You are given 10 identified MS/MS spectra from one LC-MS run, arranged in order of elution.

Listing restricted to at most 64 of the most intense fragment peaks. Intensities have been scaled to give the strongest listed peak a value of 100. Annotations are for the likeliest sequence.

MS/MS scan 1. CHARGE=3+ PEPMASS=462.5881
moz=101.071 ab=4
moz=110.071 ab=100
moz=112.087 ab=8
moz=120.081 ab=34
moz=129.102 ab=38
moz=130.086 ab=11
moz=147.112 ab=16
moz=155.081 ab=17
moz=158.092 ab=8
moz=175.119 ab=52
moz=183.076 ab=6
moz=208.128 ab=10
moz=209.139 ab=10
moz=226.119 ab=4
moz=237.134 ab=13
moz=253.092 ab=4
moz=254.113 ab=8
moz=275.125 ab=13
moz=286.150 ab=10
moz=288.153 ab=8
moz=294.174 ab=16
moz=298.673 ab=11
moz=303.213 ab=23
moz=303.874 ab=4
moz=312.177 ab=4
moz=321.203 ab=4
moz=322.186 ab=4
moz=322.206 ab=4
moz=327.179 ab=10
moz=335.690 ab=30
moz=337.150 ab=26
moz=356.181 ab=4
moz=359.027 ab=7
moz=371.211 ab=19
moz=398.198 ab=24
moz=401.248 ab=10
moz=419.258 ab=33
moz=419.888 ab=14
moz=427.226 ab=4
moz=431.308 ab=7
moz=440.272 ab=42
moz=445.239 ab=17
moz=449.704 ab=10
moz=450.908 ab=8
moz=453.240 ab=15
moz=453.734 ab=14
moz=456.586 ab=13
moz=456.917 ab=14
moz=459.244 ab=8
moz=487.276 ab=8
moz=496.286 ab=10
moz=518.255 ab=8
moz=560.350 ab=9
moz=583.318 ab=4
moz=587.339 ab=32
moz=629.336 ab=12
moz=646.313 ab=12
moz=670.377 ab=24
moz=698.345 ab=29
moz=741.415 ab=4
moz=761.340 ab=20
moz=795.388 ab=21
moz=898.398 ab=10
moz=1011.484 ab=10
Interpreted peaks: 129.102 y1-H2O, 698.345 b6, 303.213 y2, 147.112 y1, 456.917 parent-H2O³⁺ iso1, 456.586 parent-H2O³⁺, 130.086 y1-NH3, 286.150 b2, 496.286 b4, 560.350 y4, 112.087 immonium R-NH3, 431.308 y3, 583.318 b5, 101.071 immonium Q
Leading candidate: (ac)-SRPLSDQEKRK, probability 90%
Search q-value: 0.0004; Order not fixed by the main ion series: S1-R2, P3-L4

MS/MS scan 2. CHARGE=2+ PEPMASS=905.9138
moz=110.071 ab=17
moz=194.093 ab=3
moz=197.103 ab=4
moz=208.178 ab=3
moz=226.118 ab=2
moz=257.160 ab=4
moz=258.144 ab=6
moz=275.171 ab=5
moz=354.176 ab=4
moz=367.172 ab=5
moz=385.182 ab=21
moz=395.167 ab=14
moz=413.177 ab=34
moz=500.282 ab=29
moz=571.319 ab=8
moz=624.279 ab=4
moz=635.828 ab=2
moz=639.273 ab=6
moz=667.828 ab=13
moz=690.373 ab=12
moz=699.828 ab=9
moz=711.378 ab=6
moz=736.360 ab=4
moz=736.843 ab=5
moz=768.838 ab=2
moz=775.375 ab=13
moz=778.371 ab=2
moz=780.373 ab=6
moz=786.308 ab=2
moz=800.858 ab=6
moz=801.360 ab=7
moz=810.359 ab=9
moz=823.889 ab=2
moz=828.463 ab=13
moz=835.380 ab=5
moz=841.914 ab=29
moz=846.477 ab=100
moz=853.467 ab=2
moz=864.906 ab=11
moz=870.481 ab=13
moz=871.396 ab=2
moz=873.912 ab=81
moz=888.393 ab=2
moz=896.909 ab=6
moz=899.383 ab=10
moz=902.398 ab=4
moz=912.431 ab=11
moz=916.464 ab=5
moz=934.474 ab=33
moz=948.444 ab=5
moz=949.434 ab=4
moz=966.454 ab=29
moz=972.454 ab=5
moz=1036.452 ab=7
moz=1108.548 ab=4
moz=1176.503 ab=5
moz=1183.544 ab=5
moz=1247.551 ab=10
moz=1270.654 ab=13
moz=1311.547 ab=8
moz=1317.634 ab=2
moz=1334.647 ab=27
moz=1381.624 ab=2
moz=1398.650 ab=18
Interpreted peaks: 873.912 parent-CH4SO²⁺, 413.177 b4, 500.282 y4, 1334.647 y12-CH4SO, 385.182 a4, 1398.650 y12, 110.071 immonium H, 395.167 b4-H2O, 775.375 y7, 667.828 y12-CH4SO²⁺, 912.431 y8, 1247.551 b12-CH4SO, 899.383 b8, 699.828 y12²⁺, 1311.547 b12, 571.319 y5, 1036.452 b9, 896.909 parent-H2O²⁺, 711.378 y7-CH4SO, 258.144 y2-NH3, 639.273 b6, 275.171 y2, 972.454 b9-CH4SO, 1176.503 b11-CH4SO, 354.176 int PQQ, 624.279 int PEM(ox)LH, 257.160 y2-H2O, 1108.548 y10-CH4SO, 871.396 a8, 786.308 b7, 768.838 b14²⁺, 1381.624 y12-NH3
Leading candidate: TSSHPEM(ox)LHGM(ox)APQQK, probability 99%
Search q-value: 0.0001; Protein's organism: Homo sapiens; Order not fixed by the main ion series: T1-H4, P5-E6, G10-M11, P13-Q14, Q15-K16

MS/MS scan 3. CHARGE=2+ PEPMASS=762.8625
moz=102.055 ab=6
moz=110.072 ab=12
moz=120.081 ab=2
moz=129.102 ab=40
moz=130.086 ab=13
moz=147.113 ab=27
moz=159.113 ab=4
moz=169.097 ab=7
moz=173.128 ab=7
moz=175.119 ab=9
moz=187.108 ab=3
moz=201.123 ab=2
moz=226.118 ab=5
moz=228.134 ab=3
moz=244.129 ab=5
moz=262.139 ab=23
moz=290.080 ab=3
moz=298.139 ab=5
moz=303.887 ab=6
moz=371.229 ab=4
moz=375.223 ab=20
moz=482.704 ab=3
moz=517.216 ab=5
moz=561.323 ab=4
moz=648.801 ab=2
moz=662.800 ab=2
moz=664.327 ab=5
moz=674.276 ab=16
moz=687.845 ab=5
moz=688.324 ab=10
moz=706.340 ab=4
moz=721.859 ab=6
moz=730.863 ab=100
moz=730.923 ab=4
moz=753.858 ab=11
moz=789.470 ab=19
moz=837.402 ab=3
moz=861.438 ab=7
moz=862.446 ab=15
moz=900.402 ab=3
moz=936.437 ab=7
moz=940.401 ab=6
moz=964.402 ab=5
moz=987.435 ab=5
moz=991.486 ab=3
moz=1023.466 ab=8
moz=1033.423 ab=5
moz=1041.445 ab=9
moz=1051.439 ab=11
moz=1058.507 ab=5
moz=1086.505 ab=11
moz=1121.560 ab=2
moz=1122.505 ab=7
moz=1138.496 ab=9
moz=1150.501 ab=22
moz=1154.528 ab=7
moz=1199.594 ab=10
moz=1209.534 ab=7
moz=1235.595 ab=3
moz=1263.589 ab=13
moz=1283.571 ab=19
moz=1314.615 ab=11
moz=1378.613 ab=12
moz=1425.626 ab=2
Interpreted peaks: 730.863 parent-CH4SO²⁺, 129.102 y1-H2O, 147.113 y1, 262.139 y2, 1150.501 b10, 375.223 y3, 130.086 y1-NH3, 1263.589 b11, 1378.613 b12, 753.858 parent-H2O²⁺, 1314.615 b12-CH4SO, 1051.439 b9, 1086.505 b10-CH4SO, 1199.594 b11-CH4SO, 688.324 b6, 1122.505 a10, 173.128 a2, 102.055 immonium E, 517.216 b9-H2O²⁺, 964.402 b8, 987.435 b9-CH4SO, 1033.423 b9-H2O, 244.129 y2-H2O, 561.323 y5, 482.704 b8²⁺, 1235.595 a11, 837.402 y7, 900.402 b8-CH4SO, 201.123 b2, 662.800 y11²⁺
Leading candidate: SLSREDM(ox)ESVLDK, probability 99%
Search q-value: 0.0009; Protein's organism: Homo sapiens; Order not fixed by the main ion series: S1-L2, S3-D6, M7-E8

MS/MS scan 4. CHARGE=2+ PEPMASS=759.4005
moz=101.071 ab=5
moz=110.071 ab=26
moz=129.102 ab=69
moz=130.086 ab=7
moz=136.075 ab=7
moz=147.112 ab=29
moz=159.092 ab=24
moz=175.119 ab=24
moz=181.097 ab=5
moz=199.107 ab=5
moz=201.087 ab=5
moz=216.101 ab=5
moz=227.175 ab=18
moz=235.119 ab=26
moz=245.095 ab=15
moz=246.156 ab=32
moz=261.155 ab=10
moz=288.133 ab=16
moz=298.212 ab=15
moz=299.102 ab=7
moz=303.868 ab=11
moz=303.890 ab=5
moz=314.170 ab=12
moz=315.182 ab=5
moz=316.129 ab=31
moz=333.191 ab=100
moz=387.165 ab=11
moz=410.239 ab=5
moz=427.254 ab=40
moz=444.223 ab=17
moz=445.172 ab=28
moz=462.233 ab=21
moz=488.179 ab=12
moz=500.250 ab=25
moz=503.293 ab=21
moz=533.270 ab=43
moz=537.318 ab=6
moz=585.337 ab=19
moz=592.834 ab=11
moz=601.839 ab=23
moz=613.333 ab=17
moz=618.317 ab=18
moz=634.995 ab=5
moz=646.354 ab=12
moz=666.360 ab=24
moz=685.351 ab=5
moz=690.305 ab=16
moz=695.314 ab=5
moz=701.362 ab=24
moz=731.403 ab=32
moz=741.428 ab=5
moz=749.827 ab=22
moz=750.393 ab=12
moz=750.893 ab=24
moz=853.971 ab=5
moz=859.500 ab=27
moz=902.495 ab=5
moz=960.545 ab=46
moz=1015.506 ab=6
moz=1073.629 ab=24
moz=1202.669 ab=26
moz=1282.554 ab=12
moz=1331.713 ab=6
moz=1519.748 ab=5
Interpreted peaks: 960.545 y8, 246.156 y2, 731.403 y6, 316.129 b2, 445.172 b3, 859.500 y7, 1202.669 y10, 666.360 y11²⁺, 1073.629 y9, 175.119 y1, 159.092 immonium W, 750.893 parent-NH3²⁺, 601.839 y10²⁺, 503.293 y4, 618.317 y5, 288.133 a2, 750.393 parent-H2O²⁺, 592.834 y10-H2O²⁺, 537.318 y9²⁺, 1331.713 y11, 1015.506 b8
Leading candidate: WEELTKLDKEAR, probability 99%
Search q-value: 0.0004; Protein's organism: Homo sapiens; Order not fixed by the main ion series: K9-E10

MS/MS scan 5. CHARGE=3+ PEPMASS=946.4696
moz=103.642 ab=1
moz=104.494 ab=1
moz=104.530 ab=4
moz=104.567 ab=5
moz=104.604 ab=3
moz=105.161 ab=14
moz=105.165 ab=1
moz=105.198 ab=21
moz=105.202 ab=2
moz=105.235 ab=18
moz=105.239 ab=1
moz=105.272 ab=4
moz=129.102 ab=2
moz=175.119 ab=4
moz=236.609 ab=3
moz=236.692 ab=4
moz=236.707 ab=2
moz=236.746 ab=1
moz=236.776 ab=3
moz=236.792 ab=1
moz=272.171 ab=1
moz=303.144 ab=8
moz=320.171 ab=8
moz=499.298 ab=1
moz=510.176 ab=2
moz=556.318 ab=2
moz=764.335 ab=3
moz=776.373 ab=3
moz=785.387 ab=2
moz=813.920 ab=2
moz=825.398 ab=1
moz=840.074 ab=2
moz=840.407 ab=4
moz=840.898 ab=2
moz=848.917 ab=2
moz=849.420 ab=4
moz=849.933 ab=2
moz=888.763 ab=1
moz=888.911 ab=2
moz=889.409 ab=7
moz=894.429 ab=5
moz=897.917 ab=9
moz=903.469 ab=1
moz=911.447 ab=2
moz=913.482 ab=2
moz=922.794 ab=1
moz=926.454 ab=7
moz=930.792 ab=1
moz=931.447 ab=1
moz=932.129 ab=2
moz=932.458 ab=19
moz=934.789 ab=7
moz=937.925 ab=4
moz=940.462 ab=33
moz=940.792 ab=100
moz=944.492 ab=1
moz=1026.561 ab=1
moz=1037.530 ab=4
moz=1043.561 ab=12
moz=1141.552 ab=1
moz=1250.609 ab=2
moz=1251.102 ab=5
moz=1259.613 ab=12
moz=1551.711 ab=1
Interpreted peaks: 940.792 parent-NH3³⁺, 940.462 parent-H2O³⁺, 1043.561 y9, 1259.613 y22²⁺, 897.917 b15²⁺, 303.144 b2-NH3, 320.171 b2, 889.409 b15-NH3²⁺, 1251.102 y22-NH3²⁺, 1037.530 y18²⁺, 840.407 b14²⁺, 175.119 y1, 764.335 b6, 776.373 b13²⁺, 813.920 y14²⁺, 1250.609 y22-H2O²⁺, 888.911 b15-H2O²⁺, 840.074 y22³⁺, 944.492 y8, 1141.552 y10-NH3, 499.298 y4
Leading candidate: YRPSMEGYRAPSRQDVYGPQPQVR, probability 90%
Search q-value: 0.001; Protein's organism: Homo sapiens; Order not fixed by the main ion series: Y1-R2, P3-E6, G7-A10, P11-R13, Y17-Q20, P21-V23

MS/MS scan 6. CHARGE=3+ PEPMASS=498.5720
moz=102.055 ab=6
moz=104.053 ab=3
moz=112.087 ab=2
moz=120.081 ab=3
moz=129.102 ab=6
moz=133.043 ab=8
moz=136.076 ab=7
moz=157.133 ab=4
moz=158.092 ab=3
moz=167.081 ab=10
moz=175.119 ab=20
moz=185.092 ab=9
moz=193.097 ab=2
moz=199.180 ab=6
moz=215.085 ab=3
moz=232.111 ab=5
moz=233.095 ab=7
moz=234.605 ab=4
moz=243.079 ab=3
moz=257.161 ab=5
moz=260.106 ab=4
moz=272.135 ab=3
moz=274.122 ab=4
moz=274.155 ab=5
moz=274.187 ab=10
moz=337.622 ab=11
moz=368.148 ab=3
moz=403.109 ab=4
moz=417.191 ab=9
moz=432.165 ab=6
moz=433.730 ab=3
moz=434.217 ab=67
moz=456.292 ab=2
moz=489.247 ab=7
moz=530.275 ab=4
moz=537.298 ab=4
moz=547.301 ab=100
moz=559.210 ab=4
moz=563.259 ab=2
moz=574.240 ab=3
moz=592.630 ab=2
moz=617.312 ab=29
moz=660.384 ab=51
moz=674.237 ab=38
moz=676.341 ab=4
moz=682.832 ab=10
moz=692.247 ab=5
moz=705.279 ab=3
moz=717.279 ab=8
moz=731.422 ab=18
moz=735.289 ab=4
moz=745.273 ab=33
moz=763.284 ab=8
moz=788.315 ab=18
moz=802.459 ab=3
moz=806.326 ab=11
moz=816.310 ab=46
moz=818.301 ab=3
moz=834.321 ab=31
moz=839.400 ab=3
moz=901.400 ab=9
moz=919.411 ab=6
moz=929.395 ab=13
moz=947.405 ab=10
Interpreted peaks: 547.301 y4, 434.217 y3, 660.384 y5, 816.310 b7-H2O, 674.237 b5-H2O, 745.273 b6-H2O, 834.321 b7, 617.312 y10²⁺, 175.119 y1, 731.422 y6, 929.395 b8-H2O, 337.622 b5-H2O²⁺, 806.326 a7, 682.832 y11²⁺, 274.187 y2, 947.405 b8, 417.191 y3-NH3, 133.043 immonium C(cam), 763.284 b6, 233.095 a2, 432.165 int C(cam)RD, 102.055 a1, 919.411 a8, 232.111 int C(cam)V-CO, 274.155 y4²⁺, 257.161 y2-NH3, 692.247 b5, 403.109 b3-H2O, 274.122 int LC(cam), 530.275 y4-NH3, 559.210 b4-H2O, 537.298 y9²⁺, 735.289 a6, 260.106 int C(cam)V, 802.459 y7, 272.135 int RD, 243.079 b2-H2O, 104.053 immonium M, 158.092 y1-NH3, 112.087 immonium R-NH3
Leading candidate: EMC(cam)RDAALLC(cam)VR, probability 99%
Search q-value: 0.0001; Protein's organism: Homo sapiens; Order not fixed by the main ion series: R4-D5

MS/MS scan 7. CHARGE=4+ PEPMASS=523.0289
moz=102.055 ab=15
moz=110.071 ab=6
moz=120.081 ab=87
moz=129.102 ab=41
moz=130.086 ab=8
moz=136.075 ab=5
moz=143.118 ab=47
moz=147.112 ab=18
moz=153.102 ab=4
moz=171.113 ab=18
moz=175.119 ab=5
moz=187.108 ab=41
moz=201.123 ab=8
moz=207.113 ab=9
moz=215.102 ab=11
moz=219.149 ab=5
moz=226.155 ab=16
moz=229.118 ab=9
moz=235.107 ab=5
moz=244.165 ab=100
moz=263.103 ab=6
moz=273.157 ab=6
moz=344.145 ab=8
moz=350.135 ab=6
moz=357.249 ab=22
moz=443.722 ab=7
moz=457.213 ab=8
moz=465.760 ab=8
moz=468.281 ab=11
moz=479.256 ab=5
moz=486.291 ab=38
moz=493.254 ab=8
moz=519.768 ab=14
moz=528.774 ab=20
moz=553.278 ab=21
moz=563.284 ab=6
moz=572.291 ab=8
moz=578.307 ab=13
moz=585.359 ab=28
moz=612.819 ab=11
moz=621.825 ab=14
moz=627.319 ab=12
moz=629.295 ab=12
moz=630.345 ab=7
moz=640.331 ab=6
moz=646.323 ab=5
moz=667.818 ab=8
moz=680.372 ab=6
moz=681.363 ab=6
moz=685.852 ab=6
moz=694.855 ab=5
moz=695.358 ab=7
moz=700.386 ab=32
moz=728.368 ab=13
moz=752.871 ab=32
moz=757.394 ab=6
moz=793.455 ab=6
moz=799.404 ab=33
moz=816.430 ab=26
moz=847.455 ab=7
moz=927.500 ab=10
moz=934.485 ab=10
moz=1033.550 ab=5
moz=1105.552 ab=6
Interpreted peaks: 244.165 y2, 120.081 immonium F, 143.118 a2, 187.108 int VS, 129.102 y1-H2O, 486.291 y4, 799.404 b8, 752.871 b14²⁺, 700.386 y6, 585.359 y5, 357.249 y3, 528.774 b10²⁺, 171.113 b2, 147.112 y1, 226.155 y2-H2O, 102.055 immonium E, 621.825 b12²⁺, 519.768 b10-H2O²⁺, 728.368 b7, 578.307 b11²⁺, 627.319 b6, 468.281 y4-H2O, 612.819 b12-H2O²⁺, 215.102 int DV, 934.485 y8, 927.500 b9, 207.113 int SF-CO, 229.118 int EV, 344.145 int DVE, 201.123 int EV-CO, 130.086 y1-NH3, 457.213 int NRAD, 847.455 y7, 695.358 b13²⁺, 640.331 y17³⁺, 681.363 y12²⁺, 350.135 int SFD, 263.103 int FD, 1033.550 y9, 235.107 int SF, 153.102 b2-H2O
Leading candidate: AVNRADTAKEVSFDVELPK, probability 99%
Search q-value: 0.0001; Protein's organism: Homo sapiens; Order not fixed by the main ion series: A1-V2, N3-D6

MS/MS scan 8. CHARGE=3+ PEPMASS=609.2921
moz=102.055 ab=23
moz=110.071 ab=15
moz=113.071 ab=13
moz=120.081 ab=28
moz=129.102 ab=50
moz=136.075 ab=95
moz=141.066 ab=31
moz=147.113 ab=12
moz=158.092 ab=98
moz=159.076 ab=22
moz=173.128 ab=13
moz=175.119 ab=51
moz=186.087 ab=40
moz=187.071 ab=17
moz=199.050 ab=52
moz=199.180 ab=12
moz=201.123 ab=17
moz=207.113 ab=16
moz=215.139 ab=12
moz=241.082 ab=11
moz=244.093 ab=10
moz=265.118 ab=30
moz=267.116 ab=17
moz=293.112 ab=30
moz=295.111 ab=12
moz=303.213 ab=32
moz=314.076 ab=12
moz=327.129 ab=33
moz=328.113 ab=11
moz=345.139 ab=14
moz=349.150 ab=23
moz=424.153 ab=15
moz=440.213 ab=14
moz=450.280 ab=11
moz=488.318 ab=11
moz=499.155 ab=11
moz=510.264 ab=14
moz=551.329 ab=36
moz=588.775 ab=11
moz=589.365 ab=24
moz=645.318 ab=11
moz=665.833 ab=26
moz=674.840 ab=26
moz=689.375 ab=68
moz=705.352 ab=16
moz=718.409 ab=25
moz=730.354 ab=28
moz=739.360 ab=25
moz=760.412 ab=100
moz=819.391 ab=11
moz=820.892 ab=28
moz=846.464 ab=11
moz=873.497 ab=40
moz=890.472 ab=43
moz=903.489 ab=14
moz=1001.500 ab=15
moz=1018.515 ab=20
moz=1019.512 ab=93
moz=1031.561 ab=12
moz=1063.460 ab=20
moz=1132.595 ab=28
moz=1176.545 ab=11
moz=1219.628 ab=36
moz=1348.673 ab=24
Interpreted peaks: 158.092 y1-NH3, 175.119 y1, 303.213 y2, 120.081 immonium F, 102.055 immonium E, 1063.460 y9, 267.116 a2, 705.352 y6, 424.153 b3, 295.111 b2, 819.391 y7, 588.775 y10²⁺, 645.318 y11²⁺, 1176.545 y10
Leading candidate: M(ox)FEILLDENSEADKR, probability 99%
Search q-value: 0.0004; Protein's organism: Homo sapiens; Order not fixed by the main ion series: M1-F2, D7-E8, S10-D13

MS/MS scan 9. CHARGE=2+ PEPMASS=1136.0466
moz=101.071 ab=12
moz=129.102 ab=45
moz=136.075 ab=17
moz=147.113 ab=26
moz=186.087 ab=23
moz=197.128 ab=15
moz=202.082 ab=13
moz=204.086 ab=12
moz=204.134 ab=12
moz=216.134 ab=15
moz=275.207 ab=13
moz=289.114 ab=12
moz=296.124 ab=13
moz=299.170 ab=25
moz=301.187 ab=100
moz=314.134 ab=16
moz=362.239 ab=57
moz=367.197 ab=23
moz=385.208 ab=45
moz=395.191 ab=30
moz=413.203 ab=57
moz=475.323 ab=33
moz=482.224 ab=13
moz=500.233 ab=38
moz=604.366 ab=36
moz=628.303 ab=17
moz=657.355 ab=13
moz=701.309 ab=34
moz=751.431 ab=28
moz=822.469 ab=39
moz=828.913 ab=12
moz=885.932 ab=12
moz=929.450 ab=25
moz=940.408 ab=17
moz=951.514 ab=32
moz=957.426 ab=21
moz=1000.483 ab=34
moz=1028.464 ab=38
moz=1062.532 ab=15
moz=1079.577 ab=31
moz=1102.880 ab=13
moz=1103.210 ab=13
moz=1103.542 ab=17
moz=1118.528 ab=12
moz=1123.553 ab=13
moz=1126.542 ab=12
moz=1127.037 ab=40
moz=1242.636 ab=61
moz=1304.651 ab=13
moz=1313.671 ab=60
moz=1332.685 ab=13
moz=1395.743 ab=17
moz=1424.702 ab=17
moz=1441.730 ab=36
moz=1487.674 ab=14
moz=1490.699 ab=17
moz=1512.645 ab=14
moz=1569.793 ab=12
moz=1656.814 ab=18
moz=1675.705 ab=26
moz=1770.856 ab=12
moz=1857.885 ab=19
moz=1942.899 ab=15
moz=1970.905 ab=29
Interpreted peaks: 301.187 y3, 129.102 y1-H2O, 1127.037 parent-H2O²⁺, 1970.905 b17, 1675.705 b14, 147.113 y1, 136.075 immonium Y, 628.303 b6, 1942.899 a17, 1512.645 b13, 1487.674 y12, 204.134 y2
Leading candidate: VREAGDGVFEC(cam)EYYPVVPGK, probability 90%
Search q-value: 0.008; Protein's organism: Homo sapiens; Order not fixed by the main ion series: V1-D6, G7-V8, F9-Y13, P15-V17

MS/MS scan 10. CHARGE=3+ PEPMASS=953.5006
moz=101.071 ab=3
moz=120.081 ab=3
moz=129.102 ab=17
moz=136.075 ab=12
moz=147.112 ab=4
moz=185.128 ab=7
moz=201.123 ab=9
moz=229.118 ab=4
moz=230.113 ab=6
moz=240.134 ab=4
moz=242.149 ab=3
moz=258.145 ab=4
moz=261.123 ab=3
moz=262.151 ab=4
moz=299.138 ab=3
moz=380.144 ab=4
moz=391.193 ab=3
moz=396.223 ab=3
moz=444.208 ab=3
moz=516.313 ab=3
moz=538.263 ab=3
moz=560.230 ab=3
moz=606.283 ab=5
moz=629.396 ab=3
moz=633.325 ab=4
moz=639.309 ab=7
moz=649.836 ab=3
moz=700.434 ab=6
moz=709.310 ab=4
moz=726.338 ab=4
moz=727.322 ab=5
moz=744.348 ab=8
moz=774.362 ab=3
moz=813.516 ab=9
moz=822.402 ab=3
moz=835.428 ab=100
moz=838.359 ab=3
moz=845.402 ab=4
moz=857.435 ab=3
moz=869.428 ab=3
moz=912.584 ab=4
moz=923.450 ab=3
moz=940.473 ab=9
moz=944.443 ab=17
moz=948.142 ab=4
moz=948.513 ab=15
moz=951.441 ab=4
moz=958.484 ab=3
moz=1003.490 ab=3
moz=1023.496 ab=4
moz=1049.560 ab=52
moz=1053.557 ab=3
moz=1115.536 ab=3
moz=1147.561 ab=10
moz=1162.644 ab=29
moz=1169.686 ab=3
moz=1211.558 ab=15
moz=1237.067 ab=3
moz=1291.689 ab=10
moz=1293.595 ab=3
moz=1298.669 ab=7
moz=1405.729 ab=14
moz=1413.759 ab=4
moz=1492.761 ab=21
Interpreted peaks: 129.102 y1-H2O, 813.516 y7, 700.434 y6, 147.112 y1, 1413.759 y12, 240.134 b2-H2O, 912.584 y8, 633.325 b5, 845.402 b14²⁺, 258.145 b2, 1023.496 b17²⁺, 101.071 immonium Q, 120.081 immonium F, 1003.490 b8, 516.313 y4, 1115.536 b19²⁺, 1169.686 y10, 629.396 y5
Leading candidate: KEFDINQQNSKIEDEQVLALQLQK, probability 90%
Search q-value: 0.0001; Protein's organism: Homo sapiens; Order not fixed by the main ion series: K1-E2, F3-I5, N6-Q8, N9-I12, E13-D14, E15-Q16, Q21-Q23
Likely also present: LATQSNEITIPVTFESR [z=2] - 185.128 b2, 262.151 y2, 391.193 y3, 538.263 y4, 639.309 y5, 744.348 b7, 835.428 y7, 857.435 b8, 948.513 y8, 958.484 b9, 1049.560 y9, 1162.644 y10, 1291.689 y11, 1405.729 y12, 1492.761 y13

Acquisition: Sampled organism(s): Homo sapiens. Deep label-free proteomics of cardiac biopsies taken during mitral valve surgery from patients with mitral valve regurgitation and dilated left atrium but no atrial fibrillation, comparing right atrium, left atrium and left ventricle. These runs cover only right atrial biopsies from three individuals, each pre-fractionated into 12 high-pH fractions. Sample details: material: right atrium biopsy; clinical group: mitral valve regurgitation; fraction: 9. Peptides were generated by digestion with trypsin. Recorded with HCD fragmentation (instrument: Q Exactive).